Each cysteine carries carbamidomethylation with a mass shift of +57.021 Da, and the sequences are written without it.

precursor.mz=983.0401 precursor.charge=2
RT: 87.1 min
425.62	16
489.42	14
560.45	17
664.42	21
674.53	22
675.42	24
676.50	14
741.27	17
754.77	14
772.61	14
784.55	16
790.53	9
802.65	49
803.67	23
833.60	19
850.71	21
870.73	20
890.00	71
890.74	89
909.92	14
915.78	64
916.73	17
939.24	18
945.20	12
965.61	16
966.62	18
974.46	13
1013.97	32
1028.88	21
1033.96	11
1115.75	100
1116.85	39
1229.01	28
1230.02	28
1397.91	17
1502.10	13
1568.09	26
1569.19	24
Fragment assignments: y4 489.42; y5 560.45; y6 674.53; y7 802.65; y8 915.78; y9 1028.88; y10 1115.75; y11 1229.01; y14 1568.09; y16^2 890.00; b8 850.71; b8-NH3 833.60; y7-H2O or y14^2 784.55; precursor-H2O^2 974.46; y7 isotope 803.67; y8 isotope 916.73; y10 isotope 1116.85; y14 isotope 1569.19
Hits:
* VSPNPELLSLLQNAEGKR: very high, 99%
PTMs: none; Elemental formula: C85H145N25O28; Theoretical neutral mass: 1964.0691 Da; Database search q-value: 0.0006; Source protein: Synaptopodin-2 (Synpo2, Q91YE8); Location: 696-713; Species: Mus musculus; Measured neutral mass: 1964.066 Da; Stretches of unproven order: V1-S2, P3-N4, P5-L7, E15-R18

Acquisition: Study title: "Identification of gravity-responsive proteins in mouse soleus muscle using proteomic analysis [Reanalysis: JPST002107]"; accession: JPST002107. The specimen is from Mus musculus. Enzyme used for proteolysis: trypsin. These are CID spectra acquired on LTQ Orbitrap Elite. Fragment m/z values are accurate only to about 0.5.